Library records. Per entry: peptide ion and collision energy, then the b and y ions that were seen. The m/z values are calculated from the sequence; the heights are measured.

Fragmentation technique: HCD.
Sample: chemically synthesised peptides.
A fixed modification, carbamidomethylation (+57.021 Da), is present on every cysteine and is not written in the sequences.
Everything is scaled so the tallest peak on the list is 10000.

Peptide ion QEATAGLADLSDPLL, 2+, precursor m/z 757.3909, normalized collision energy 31
132.102,1700 "y(1)";245.186,1899 "y(2)";258.108,1100 "b(2)";329.146,1200 "b(3)";342.239,10000 "y(3)";
430.193,800 "b(4)";457.266,1500 "y(4)";671.336,1100 "b(7)";742.373,800 "b(8)";857.400,2400 "b(9)";
970.484,900 "b(10)";1172.543,1899 "b(12)"

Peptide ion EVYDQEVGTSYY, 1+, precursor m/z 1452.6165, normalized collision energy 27
229.118,1000 "b(2)";345.145,500 "y(2)";392.182,600 "b(3)";432.177,300 "y(3)";507.209,1100 "b(4)";
590.246,1100 "y(5)";635.267,5000 "b(5)";689.314,3201 "y(6)";764.310,10000 "b(6)";818.357,1600 "y(7)";
863.378,4900 "b(7)";920.400,1500 "b(8)";946.415,400 "y(8)";1021.447,1600 "b(9)";1108.479,800 "b(10)"

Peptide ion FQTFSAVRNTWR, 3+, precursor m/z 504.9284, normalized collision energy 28
175.119,200 "y(1)";276.134,1200 "b(2)";377.182,200 "b(3)";451.751,200 "y(7)^2";495.267,700 "y(8)^2";
568.802,1500 "y(9)^2";619.325,10000 "y(10)^2";683.355,1700 "y(11)^2"

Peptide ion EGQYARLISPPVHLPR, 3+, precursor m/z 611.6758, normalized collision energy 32
175.119,1300 "y(1)";187.071,200 "b(2)";261.661,1899 "y(4)^2";272.172,1500 "y(2)";311.195,100 "y(5)^2";
315.130,600 "b(3)";353.169,300 "b(6)^2";359.722,2000 "y(6)^2";385.256,1500 "y(3)";408.248,10000 "y(7)^2";
409.711,400 "b(7)^2";451.764,1400 "y(8)^2";466.253,200 "b(8)^2";509.769,300 "b(9)^2";522.315,3899 "y(4)";
558.296,400 "b(10)^2";606.822,200 "b(11)^2";621.383,1700 "y(5)";642.899,400 "y(11)^2";678.417,1400 "y(12)^2";
705.331,500 "b(6)";718.436,6699 "y(6)";724.886,200 "b(13)^2";759.949,2600 "y(13)^2";781.428,100 "b(14)^2";
815.489,3201 "y(7)";818.416,1100 "b(7)";823.978,600 "y(14)^2";852.489,1000 "y(15)^2";902.521,2000 "y(8)";
931.500,900 "b(8)";1015.605,100 "y(9)";1018.532,2500 "b(9)";1311.706,300 "b(12)"

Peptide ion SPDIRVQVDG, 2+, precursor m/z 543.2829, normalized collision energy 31
185.092,5601 "b(2)";191.066,8398 "y(2)";290.135,2600 "y(3)";300.119,4800 "b(3)";334.690,300 "b(6)^2";
398.719,10000 "b(7)^2";413.203,600 "b(4)";418.193,400 "y(4)";448.253,3799 "b(8)^2";451.241,200 "y(8)^2";
499.767,8398 "y(9)^2";505.767,5898 "b(9)^2";517.262,300 "y(5)";569.304,2800 "b(5)";668.373,2200 "b(6)";
673.363,3601 "y(6)";786.447,3301 "y(7)";796.431,8901 "b(7)";895.500,4299 "b(8)";901.474,7998 "y(8)";
998.527,700 "y(9)"

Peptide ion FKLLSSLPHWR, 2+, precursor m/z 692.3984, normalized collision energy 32
175.119,2000 "y(1)";276.171,5400 "b(2)";361.198,900 "y(2)";389.255,4099 "b(3)";441.733,300 "y(7)^2";
498.257,600 "y(3)";502.339,1000 "b(4)";554.817,500 "y(9)^2";589.371,400 "b(5)";595.310,6099 "y(4)";
618.864,1700 "y(10)^2";676.403,500 "b(6)";708.394,1200 "y(5)";789.487,500 "b(7)";795.426,3101 "y(6)";
882.458,10000 "y(7)";995.542,9102 "y(8)";1108.626,10000 "y(9)"

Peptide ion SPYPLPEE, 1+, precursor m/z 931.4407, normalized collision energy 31
185.092,700 "b(2)";277.103,300 "y(2)";348.155,1600 "b(3)";374.156,10000 "y(3)";445.208,1899 "b(4)";
487.240,600 "y(4)";558.292,1600 "b(5)";584.293,2000 "y(5)";747.356,700 "y(6)"

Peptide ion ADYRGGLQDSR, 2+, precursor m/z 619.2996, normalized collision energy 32
175.119,300 "y(1)";262.151,5200 "y(2)";506.236,100 "b(4)";526.268,10000 "y(9)^2";675.342,200 "y(6)";
732.363,700 "y(7)";733.363,200 "b(7)";861.421,100 "b(8)";976.448,1899 "b(9)"